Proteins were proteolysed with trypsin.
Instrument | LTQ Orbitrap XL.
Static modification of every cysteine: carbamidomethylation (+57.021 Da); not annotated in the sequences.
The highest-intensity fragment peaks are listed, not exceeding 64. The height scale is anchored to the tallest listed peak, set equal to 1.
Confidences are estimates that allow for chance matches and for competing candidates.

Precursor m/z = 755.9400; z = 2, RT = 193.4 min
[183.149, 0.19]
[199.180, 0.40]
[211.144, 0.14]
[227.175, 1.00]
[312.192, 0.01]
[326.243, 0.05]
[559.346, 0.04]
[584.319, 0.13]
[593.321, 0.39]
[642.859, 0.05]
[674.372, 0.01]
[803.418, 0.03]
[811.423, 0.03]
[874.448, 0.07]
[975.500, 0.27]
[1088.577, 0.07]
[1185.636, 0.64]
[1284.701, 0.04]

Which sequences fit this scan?
ILVPLTAEDALLDK
Reliability: 99%

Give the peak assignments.
int PL-CO 183.149, a2 199.180, int PL 211.144, b2 227.175, int PLT 312.192, b3 326.243, y5 559.346, y11-H2O^2 584.319, y11^2 593.321, y12^2 642.859, y6 674.372, y7 803.418, y8 874.448, y9 975.500, y10 1088.577, y11 1185.636, y12 1284.701

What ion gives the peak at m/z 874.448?
The peak at m/z 874.448 is the ion y8, which here means the last 8 residues (AEDALLDK), charge 1+.

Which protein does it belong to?
5-aminovalerate aminotransferase DavT (davT, Q88RB9), residues 399 to 412.